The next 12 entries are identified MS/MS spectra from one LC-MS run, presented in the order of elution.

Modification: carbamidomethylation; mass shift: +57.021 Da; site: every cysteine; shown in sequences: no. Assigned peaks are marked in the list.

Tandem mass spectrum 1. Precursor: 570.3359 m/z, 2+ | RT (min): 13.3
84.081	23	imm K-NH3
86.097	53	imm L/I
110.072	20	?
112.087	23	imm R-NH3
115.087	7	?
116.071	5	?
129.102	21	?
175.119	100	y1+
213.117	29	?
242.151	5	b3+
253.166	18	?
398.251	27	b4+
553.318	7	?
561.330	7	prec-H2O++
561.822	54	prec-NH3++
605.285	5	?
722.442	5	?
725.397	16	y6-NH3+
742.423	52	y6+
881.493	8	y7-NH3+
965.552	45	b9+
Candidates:
* GAIRPLNKDR, probability 90%
Explained intensity: 78%; Backbone bonds with an ion: 3 of 9; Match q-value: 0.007

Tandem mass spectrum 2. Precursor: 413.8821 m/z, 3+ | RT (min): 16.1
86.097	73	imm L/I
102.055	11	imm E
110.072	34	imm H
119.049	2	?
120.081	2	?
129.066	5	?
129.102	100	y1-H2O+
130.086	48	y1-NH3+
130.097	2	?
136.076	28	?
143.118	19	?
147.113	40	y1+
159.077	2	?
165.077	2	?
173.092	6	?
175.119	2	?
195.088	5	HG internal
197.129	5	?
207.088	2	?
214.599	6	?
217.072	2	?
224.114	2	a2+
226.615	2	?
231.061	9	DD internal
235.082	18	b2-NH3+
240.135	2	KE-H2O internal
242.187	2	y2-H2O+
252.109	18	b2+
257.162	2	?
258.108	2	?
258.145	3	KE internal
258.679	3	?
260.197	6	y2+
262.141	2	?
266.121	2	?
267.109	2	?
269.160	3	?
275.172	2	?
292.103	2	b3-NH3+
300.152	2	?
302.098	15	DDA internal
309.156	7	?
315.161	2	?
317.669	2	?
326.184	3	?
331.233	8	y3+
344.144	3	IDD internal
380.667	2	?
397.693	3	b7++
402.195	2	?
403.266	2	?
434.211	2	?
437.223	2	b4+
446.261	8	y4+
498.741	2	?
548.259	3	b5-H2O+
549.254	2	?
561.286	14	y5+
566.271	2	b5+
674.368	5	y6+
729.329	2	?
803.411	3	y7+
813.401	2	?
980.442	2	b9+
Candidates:
* NHGKEIDDAIK, probability 99%
Explained intensity: 76%; Backbone bonds with an ion: 8 of 10; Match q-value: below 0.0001

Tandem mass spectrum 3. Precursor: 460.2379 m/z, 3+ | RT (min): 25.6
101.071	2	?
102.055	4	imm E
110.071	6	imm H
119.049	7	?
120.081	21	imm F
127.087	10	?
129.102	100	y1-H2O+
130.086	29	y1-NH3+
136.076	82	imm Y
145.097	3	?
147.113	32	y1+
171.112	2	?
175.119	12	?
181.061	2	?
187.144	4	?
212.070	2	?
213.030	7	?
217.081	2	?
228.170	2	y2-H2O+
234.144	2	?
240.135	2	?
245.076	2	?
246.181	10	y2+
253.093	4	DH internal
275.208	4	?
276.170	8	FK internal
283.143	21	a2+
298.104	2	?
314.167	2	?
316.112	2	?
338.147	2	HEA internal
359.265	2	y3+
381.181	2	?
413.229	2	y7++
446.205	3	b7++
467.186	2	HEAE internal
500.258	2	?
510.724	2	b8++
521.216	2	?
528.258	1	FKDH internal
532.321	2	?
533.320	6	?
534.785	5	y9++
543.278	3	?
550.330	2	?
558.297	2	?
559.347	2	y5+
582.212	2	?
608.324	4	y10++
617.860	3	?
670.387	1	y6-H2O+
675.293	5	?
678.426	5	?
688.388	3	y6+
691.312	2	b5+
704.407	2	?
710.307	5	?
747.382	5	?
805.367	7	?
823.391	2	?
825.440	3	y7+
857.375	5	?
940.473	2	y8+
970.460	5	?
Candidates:
* YFKDHEAEIVK, probability 99%
Explained intensity: 72%; Backbone bonds with an ion: 10 of 10; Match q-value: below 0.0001

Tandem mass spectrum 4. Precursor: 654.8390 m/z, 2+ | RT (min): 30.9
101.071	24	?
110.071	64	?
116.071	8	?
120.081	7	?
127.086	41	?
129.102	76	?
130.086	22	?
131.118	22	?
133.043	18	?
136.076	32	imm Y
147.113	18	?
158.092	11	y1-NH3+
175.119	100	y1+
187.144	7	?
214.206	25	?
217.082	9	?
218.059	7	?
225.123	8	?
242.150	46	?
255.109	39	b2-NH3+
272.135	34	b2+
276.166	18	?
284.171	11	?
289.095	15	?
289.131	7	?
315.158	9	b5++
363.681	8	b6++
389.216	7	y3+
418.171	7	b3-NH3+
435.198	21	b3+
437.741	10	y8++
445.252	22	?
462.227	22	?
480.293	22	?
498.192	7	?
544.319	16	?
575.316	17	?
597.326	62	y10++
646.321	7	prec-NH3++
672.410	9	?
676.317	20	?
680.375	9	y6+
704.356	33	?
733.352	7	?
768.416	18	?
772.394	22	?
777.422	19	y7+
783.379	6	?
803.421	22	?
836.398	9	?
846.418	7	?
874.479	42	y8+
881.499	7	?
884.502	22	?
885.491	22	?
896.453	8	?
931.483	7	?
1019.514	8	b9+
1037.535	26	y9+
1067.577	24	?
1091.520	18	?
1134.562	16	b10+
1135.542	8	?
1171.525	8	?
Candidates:
* DRYPPPPPVDR, probability 99%
Explained intensity: 36%; Backbone bonds with an ion: 9 of 10; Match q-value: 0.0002

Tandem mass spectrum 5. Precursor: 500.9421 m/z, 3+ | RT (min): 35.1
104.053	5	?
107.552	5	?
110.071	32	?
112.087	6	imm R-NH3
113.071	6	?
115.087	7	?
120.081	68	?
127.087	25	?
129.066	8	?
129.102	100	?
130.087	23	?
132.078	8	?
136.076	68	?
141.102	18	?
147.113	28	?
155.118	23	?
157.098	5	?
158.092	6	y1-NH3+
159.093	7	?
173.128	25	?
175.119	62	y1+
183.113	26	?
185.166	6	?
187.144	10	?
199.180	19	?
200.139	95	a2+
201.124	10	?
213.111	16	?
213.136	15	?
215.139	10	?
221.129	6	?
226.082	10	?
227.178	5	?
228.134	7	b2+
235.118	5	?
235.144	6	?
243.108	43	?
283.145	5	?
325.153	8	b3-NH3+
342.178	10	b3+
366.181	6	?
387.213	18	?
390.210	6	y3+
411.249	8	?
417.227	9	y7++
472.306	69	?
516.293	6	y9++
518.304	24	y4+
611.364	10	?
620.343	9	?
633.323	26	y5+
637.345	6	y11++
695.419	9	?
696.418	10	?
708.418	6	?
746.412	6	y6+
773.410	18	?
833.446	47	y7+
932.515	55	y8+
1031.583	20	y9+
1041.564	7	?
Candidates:
* NINQVVSIDKNTR, probability 99%
Explained intensity: 33%; Backbone bonds with an ion: 10 of 12; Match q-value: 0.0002

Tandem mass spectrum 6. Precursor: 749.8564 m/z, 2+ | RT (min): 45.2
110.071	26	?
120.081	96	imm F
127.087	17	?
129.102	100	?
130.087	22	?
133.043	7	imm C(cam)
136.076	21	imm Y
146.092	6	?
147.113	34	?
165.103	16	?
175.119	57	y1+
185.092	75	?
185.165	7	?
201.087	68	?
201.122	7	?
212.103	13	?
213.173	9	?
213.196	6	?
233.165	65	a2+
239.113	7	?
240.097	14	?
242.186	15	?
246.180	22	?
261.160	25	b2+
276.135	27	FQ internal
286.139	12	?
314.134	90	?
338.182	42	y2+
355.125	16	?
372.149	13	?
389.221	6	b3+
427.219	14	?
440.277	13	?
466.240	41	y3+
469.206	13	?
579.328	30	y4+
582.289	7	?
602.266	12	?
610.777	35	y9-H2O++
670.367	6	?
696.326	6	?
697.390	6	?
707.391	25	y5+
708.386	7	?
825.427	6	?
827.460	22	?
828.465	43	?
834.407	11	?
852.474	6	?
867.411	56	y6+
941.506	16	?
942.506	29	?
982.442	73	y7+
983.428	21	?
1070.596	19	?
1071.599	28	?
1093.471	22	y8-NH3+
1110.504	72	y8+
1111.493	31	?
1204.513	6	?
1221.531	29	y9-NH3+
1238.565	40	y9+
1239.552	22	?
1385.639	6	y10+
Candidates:
* IFQQDCQLQYR, probability 99%
Explained intensity: 45%; Backbone bonds with an ion: 10 of 10; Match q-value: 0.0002

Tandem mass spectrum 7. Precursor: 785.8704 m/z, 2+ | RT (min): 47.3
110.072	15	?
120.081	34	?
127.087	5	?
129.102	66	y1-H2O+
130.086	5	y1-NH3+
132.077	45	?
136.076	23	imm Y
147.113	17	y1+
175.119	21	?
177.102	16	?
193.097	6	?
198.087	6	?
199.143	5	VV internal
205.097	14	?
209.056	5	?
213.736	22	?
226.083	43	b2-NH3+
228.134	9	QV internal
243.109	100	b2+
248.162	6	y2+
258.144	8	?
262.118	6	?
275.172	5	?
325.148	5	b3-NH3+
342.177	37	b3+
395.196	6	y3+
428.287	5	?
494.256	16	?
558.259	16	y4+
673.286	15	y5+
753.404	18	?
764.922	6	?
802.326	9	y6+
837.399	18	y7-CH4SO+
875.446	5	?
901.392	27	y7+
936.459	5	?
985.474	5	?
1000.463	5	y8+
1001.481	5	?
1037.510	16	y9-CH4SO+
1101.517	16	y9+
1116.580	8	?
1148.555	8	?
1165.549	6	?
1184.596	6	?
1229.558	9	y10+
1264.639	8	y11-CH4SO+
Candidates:
* NQVQTVVEDYM(+15.99)TK, probability 90%
Explained intensity: 61%; Backbone bonds with an ion: 11 of 12; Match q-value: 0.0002

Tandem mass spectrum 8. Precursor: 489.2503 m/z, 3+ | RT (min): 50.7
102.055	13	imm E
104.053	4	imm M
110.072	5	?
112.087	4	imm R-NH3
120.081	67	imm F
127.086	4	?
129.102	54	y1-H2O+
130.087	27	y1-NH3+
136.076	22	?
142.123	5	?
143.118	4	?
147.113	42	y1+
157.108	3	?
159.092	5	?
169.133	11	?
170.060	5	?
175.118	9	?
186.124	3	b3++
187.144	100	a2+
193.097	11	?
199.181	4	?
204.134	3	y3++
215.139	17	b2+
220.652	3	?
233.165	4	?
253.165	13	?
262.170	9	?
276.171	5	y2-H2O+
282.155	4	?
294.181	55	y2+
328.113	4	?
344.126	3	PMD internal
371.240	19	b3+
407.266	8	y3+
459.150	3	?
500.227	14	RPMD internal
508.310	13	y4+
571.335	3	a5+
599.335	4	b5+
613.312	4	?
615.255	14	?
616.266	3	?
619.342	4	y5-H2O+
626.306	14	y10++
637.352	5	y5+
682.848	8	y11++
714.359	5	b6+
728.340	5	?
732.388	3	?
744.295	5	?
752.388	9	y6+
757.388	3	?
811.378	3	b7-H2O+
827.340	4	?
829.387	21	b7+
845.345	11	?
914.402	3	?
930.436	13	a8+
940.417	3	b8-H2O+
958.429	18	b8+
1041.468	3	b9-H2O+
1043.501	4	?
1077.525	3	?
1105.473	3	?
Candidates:
* TIRPMDDETIFK, probability 99%
Explained intensity: 74%; Backbone bonds with an ion: 10 of 11; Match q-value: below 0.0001

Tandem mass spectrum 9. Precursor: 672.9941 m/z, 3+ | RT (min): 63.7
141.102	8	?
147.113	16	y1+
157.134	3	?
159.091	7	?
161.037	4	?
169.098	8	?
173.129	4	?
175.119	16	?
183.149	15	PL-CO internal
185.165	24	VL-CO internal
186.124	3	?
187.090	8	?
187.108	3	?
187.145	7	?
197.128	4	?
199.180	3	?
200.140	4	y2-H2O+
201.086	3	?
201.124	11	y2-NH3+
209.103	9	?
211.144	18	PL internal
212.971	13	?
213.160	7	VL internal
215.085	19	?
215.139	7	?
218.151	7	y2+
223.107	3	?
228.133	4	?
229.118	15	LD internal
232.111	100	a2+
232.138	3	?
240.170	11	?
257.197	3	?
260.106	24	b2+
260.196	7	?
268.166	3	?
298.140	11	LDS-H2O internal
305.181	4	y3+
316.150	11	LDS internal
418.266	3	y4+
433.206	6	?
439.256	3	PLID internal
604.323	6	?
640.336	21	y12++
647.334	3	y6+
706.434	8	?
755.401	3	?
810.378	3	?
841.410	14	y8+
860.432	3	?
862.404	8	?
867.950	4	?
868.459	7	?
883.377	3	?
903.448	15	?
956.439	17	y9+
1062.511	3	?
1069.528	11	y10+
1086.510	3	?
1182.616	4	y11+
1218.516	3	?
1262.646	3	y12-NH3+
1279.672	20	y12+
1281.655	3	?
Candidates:
* CVLDSYPLIDGHNDLSAK, probability 99%
Explained intensity: 60%; Backbone bonds with an ion: 11 of 17; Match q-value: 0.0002

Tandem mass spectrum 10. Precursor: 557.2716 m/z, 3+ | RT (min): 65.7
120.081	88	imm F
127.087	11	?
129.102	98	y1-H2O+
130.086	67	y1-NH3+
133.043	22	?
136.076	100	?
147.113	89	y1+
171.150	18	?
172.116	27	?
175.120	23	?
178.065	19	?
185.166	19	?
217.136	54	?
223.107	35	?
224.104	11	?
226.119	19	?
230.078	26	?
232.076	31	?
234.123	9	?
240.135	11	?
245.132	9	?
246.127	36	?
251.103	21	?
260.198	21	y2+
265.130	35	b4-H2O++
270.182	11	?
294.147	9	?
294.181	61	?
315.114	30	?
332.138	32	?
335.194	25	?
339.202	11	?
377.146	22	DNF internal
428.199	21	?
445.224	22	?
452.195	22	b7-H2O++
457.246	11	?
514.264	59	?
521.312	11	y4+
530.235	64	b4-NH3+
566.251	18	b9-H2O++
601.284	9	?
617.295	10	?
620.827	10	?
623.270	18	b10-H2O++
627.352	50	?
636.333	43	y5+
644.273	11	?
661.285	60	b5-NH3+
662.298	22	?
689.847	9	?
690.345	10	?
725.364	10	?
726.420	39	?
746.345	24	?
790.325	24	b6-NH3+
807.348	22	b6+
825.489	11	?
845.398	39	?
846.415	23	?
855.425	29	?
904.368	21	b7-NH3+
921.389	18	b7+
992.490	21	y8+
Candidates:
* QFRDMENIDNFLK, probability 99%
Explained intensity: 41%; Backbone bonds with an ion: 7 of 12; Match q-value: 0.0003

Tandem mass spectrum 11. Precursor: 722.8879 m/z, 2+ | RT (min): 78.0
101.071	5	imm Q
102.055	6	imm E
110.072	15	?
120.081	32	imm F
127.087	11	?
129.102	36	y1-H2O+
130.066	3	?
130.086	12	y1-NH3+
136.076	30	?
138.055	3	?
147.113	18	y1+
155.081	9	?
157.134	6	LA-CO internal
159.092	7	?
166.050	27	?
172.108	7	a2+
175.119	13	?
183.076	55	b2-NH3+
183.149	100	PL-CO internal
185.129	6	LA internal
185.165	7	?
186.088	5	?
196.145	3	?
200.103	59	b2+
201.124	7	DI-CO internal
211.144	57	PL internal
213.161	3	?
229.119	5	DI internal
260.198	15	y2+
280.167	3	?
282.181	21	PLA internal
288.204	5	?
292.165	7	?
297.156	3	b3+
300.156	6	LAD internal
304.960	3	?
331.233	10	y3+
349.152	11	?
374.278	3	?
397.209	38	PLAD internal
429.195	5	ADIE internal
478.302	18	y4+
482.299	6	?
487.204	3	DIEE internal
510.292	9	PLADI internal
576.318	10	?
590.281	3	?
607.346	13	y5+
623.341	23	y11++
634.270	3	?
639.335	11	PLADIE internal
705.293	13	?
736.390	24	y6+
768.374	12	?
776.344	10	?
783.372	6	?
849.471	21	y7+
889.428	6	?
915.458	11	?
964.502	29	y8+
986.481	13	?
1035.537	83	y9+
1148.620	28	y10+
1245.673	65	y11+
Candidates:
* AQPLADIEEFALK, probability 99%
Explained intensity: 76%; Backbone bonds with an ion: 11 of 12; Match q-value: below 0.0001

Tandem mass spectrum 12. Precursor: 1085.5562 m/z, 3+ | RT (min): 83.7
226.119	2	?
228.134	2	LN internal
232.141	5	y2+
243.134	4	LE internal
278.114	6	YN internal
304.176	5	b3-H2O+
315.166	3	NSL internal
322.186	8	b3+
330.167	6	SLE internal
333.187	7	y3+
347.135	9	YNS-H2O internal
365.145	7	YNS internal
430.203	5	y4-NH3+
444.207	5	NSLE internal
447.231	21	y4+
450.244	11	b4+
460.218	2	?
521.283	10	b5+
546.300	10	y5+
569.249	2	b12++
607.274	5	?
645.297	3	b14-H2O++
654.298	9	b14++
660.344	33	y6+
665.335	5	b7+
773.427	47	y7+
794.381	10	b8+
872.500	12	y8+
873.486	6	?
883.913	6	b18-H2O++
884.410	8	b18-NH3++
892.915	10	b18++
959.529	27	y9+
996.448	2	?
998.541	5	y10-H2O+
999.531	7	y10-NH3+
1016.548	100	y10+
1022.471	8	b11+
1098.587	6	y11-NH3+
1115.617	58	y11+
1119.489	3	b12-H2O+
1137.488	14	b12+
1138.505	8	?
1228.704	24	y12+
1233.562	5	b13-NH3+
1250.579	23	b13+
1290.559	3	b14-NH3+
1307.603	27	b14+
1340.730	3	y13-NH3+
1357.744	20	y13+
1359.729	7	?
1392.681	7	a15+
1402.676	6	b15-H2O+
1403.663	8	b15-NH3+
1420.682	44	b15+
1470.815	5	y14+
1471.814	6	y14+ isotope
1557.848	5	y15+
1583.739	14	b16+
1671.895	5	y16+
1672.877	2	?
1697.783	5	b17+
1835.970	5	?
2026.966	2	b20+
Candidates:
* HAIQAGSEGGNDLGIYNSLEIVGSVLNVNTGR, probability 99%
Explained intensity: 94%; Backbone bonds with an ion: 25 of 31; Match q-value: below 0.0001

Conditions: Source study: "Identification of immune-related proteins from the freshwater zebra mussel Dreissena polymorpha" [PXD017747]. Sample source (organism): Dreissena polymorpha. Peptides were generated by digestion with trypsin. Data were collected on Q Exactive HF.